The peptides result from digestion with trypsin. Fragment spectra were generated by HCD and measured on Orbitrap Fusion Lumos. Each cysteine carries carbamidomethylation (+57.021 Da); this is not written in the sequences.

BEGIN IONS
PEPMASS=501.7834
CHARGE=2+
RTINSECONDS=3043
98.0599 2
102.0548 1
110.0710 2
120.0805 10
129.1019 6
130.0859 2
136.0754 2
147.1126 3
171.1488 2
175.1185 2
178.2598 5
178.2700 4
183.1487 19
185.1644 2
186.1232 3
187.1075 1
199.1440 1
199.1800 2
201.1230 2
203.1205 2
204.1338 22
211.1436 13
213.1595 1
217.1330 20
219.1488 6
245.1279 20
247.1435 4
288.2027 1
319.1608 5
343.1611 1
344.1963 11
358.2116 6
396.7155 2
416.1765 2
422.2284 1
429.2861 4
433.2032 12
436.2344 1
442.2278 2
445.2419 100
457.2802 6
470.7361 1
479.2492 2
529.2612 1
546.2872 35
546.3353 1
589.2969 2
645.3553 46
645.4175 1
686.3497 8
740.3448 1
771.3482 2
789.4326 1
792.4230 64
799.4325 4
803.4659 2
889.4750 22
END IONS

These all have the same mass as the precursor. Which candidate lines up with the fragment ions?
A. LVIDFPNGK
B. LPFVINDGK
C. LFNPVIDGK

The peptide is LPFVINDGK (B). How many b and y ions match? 6 for A, 14 for B and 6 for C.

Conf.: 99%
Identified fragments:
  445.24 y8++
  792.42 y7+
  645.36 y6+
  546.29 y5+
  889.48 y8+
  204.13 y2+
  245.13 PF internal
  217.13 PF-CO internal
  183.15 a2+
  211.14 b2+
  433.20 y4+
  344.20 PFV internal
  120.08 imm(F)
  686.35 PFVIND internal
  457.28 b4+
  129.10 y1-H2O+
  219.15 FV-CO internal
  358.21 b3+
  319.16 y3+
  429.29 a4+
  799.43 b7+
  247.14 FV internal
  186.12 y2-H2O+
  147.11 y1+
  416.18 y4-NH3+
  130.09 y1-NH3+
  396.72 y7++
  185.16 VI-CO internal
  442.23 VIND internal
  436.23 y8-H2O++
  187.11 y2-NH3+
  529.26 y5-NH3+
  213.16 VI internal
  343.16 IND internal